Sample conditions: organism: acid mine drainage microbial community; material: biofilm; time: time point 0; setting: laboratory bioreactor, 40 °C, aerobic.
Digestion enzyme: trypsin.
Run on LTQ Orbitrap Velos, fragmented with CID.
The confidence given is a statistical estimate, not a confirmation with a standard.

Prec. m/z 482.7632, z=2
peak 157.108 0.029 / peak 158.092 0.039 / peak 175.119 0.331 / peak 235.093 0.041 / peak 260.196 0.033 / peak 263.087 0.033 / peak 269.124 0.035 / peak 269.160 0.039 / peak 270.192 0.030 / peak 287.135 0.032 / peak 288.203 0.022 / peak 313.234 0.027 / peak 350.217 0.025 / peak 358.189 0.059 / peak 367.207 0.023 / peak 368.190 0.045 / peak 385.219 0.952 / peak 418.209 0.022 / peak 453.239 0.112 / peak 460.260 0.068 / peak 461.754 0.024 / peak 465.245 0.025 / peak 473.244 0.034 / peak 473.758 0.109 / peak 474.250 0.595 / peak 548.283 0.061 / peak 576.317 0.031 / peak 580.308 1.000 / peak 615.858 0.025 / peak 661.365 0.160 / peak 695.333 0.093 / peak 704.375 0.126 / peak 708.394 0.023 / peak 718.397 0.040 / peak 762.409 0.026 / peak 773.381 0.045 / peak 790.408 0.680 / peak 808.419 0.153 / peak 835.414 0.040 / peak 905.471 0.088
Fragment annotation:
ion	m/z
y4	580.308
b3	385.219
b6	790.408
precursor-NH3^2+	474.250
y1	175.119
b5	661.365
y6	808.419
precursor-H2O^2+	473.758
y5	695.333
b4	548.283
b3-NH3	368.190
b6-NH3	773.381
y1-NH3	158.092
y2-NH3	287.135
b2	270.192
y1-H2O	157.108
a6	762.409
b3-H2O	367.207
Sequences that fit:
  RIDYLER [firm, 99%]
Modifications: none
Molecular formula: C42H69N13O13
Monoisotopic mass: 963.5138 Da
Precursor error: -2.0 ppm
Bond coverage: 6 of 6
Measured neutral mass: 963.512 Da
Residues whose order the peaks leave open: none